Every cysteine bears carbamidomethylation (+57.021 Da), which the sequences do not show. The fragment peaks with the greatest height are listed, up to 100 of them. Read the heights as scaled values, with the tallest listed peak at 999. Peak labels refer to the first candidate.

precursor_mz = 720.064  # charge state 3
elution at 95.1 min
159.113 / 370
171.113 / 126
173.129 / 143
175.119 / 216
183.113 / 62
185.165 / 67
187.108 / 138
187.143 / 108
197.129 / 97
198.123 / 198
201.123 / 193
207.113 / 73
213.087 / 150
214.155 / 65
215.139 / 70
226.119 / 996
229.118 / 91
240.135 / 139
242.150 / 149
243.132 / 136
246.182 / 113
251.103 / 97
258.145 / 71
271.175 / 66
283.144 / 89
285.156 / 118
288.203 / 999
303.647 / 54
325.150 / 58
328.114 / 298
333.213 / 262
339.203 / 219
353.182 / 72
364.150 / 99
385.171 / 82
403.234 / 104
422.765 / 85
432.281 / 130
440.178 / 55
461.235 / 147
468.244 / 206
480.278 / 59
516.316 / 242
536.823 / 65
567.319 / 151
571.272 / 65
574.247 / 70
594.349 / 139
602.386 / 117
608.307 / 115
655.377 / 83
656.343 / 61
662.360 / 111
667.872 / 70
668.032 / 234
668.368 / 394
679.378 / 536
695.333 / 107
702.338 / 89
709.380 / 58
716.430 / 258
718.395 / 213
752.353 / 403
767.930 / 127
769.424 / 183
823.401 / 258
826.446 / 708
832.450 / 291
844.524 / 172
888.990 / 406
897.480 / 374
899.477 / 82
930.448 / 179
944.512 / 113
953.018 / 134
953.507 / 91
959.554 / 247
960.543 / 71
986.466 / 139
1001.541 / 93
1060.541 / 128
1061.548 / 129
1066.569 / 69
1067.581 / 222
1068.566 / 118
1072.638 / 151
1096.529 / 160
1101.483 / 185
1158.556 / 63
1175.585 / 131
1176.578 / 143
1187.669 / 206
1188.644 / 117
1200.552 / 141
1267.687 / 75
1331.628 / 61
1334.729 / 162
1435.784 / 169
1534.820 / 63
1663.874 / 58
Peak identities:
246.182: y2
285.156: internal-NGI
333.213: y3
339.203: internal-PQI
364.150: internal-TFD
422.765: y8^2
432.281: y4
468.244: internal-PQIE
480.278: y9^2
536.823: y10^2
602.386: y6
667.872: y12^2
668.032: y18^3
668.368: y18^3+i
709.380: y13-H2O^2
716.430: y7
718.395: y13^2
767.930: y14^2
832.450: y15^2
844.524: y8
888.990: y16^2
944.512: y17-NH3^2
953.018: y17^2
953.507: b9-H2O
959.554: y9
1001.541: y18^2
1072.638: y10
1187.669: y11
1334.729: y12
1435.784: y13
1663.874: y15
Interpretation: GVPQIEVTFDIDKNGIVSVK
Assignment confidence: 0.99
PTMs: none
Calculated mass: 2157.1681 Da
Share of listed intensity explained: 30%
Protein: Chaperone protein DnaK (dnaK, O06942)
Position in protein: 438-457
Species: Streptococcus mutans
Neutral mass: 2157.170 Da
Probable co-eluting peptide: IKENGLNPDDYAFYLDLR, charge 3, m/z 719.36; its peaks: y1 175.119, y2 288.203, y4 516.316, b6 655.377, y5 679.378, b7 769.424, y6 826.446, y7 897.480, y8 1060.541, b10 1096.529

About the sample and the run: In terms of species, the sample is from Streptococcus mutans serotype C. Sample details: material: cytoplasmic membrane; medium: Terleckyj defined medium; genotype: srtA deletion. Enzyme used for proteolysis: trypsin. MS instrument: Q Exactive HF.